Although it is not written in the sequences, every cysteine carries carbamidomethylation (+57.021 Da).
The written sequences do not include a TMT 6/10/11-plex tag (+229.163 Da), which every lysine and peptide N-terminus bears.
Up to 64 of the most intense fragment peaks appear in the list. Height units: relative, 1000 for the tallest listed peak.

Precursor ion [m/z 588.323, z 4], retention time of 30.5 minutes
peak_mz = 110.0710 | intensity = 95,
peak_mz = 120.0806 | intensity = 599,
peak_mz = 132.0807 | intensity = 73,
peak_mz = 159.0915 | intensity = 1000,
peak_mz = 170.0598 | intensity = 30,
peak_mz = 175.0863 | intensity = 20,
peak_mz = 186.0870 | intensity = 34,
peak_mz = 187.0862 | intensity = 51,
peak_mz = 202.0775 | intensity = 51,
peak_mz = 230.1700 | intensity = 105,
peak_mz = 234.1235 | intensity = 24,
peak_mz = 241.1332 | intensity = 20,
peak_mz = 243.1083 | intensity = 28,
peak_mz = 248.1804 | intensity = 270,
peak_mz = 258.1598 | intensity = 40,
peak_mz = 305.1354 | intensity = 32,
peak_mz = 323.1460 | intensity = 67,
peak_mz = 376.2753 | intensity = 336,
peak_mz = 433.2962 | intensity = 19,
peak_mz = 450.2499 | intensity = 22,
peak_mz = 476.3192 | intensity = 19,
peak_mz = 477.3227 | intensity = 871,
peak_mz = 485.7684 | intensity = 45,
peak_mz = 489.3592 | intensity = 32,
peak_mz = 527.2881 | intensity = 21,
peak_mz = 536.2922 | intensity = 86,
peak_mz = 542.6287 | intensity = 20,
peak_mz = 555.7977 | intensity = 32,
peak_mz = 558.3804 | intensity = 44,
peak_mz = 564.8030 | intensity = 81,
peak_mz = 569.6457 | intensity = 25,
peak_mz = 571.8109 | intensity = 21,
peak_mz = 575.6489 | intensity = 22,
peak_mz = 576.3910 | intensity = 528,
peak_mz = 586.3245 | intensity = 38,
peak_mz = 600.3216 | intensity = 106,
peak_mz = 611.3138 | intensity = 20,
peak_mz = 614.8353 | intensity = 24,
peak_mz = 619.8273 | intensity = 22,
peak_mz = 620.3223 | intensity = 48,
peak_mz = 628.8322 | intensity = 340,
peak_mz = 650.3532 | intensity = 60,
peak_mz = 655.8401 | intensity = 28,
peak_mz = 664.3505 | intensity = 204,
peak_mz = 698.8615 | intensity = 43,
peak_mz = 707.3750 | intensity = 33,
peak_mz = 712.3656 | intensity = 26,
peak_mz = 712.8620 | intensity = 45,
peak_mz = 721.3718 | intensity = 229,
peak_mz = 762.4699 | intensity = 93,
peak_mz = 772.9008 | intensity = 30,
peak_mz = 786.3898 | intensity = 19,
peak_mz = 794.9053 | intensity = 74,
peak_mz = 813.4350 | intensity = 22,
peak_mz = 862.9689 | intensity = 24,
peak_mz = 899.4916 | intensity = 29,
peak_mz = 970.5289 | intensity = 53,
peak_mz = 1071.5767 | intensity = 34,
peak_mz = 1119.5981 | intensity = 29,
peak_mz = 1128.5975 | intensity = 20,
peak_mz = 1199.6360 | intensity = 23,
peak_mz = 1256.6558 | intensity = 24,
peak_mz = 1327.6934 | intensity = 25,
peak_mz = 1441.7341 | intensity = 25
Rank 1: ANHFTVATGAGANFWVTK (99%)
Modifications: only the fixed ones | Chemical formula: C103[13C]8H166N26[15N]2O28 | Explained intensity: 82% | Bonds covered: 12 of 17 | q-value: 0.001 | Protein: OmpA family protein (EU348_11990, A0A411DNB2) | Measured neutral mass: 2349.263 Da | Residues the ladder does not order: A1-V6
What each peak is:
* 159.0915 = W immonium
* 477.3227 = y2
* 120.0806 = F immonium
* 576.3910 = y3
* 628.8322 = b11(2+)
* 376.2753 = y1
* 721.3718 = b13(2+)
* 664.3505 = b12(2+)
* 600.3216 = b10(2+)
* 230.1700 = cleaved tag
* 110.0710 = H immonium
* 762.4699 = y4
* 536.2922 = b8(2+)
* 564.8030 = b9(2+)
* 794.9053 = b14(2+)
* 970.5289 = b7
* 620.3223 = b11-NH3(2+)
* 712.8620 = b13-NH3(2+)
* 485.7684 = b7(2+)
* 558.3804 = y3-H2O
* 186.0870 = internal-AN
* 1071.5767 = b8
* 555.7977 = b9-H2O(2+)
* 899.4916 = b6
* 243.1083 = internal-GAN
* 655.8401 = b12-NH3(2+)
* 712.3656 = b13-H2O(2+)
* 1327.6934 = b12
* 1441.7341 = b13
* 1256.6558 = b11
* 1199.6360 = b10
* 619.8273 = b11-H2O(2+)
* 450.2499 = b6(2+)
* 527.2881 = b8-H2O(2+)
* 1128.5975 = b9
* 786.3898 = b14-NH3(2+)

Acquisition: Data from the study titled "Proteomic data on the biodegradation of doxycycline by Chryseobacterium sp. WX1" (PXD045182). Source species: Chryseobacterium sp. P567. Sample conditions: strain: WX1; material: cells; time: 24 h; medium: doxycycline degradation medium. Proteins were cut into peptides with trypsin. The peptide ions were fragmented by HCD; the mass spectrometer was Orbitrap Exploris 480.